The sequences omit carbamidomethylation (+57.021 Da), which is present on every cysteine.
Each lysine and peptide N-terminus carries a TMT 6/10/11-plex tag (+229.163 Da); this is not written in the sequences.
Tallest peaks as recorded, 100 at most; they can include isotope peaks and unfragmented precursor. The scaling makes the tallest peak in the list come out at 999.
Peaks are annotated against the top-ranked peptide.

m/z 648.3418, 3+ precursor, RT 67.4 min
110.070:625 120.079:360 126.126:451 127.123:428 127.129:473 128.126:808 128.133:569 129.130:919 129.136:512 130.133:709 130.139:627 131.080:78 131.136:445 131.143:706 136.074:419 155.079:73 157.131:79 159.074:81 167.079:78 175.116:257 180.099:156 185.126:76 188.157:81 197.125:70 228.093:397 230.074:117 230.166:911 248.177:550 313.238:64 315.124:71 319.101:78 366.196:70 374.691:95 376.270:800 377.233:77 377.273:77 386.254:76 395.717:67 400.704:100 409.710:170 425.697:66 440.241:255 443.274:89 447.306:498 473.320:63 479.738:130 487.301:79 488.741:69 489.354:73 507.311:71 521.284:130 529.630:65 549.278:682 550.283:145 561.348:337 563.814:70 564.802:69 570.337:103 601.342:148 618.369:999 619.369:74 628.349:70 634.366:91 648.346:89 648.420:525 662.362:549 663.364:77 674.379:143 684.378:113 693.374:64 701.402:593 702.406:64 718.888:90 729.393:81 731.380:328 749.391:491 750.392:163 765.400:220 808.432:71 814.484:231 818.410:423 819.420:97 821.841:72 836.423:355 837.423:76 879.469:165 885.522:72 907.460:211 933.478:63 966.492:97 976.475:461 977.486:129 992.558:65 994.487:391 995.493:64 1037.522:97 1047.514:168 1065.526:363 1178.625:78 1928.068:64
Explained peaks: 120.079 imm F, 126.126 tag reporter, 127.123 tag reporter, 127.129 tag reporter, 128.126 tag reporter, 128.133 tag reporter, 129.130 tag reporter, 129.136 tag reporter, 130.133 tag reporter, 130.139 tag reporter, 131.080 int SA-CO, 131.136 tag reporter, 131.143 tag reporter, 157.131 int AI-CO, 159.074 int SA, 185.126 int AI, 230.166 whole tag, 319.101 int M[+15.9949]GN, 374.691 y5-NH3++, 376.270 y1, 377.233 b1, 377.273 y1 13C, 447.306 y2, 521.284 a3, 549.278 b3, 550.283 b3 13C, 561.348 y3, 601.342 y4-NH3, 618.369 y4, 619.369 y4 13C, 634.366 a4, 662.362 b4, 663.364 b4 13C, 701.402 y5-CH4SO, 702.406 y5-CH4SO 13C, 731.380 b5-H2O, 749.391 b5, 750.392 b5 13C, 765.400 y5, 808.432 a6, 814.484 y6-CH4SO, 818.410 b6-H2O, 819.420 b6-H2O 13C, 836.423 b6, 837.423 b6 13C, 879.469 a7, 885.522 y7-CH4SO, 907.460 b7, 966.492 a8, 976.475 b8-H2O, 977.486 b8-H2O 13C, 994.487 b8, 995.493 b8 13C, 1047.514 b9-H2O, 1065.526 b9
Putative IDs:
#1 FGDLSSASAIM[+15.9949]GNAK 99%
PTMs: oxidation on M11
Molecular formula: C78[13C]8H141N19[15N]2O27S
Calculated mass: 1942.0236 Da
Precursor mass error: -10.3 ppm
Intensity explained: 75%
Precursor neutral mass: 1942.004 Da
Termini: one end was not made by the enzyme

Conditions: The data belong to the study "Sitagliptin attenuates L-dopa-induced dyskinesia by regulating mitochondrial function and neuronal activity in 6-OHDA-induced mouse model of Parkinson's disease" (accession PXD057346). The sample originates from Mus musculus. Sample details: run type: fraction series; material: striatum; mixed conditions: vehicle + L-dopa and sitagliptin + L-dopa; fraction: fraction 09. Digestion protease: trypsin. Instrument: Orbitrap Exploris 240, HCD.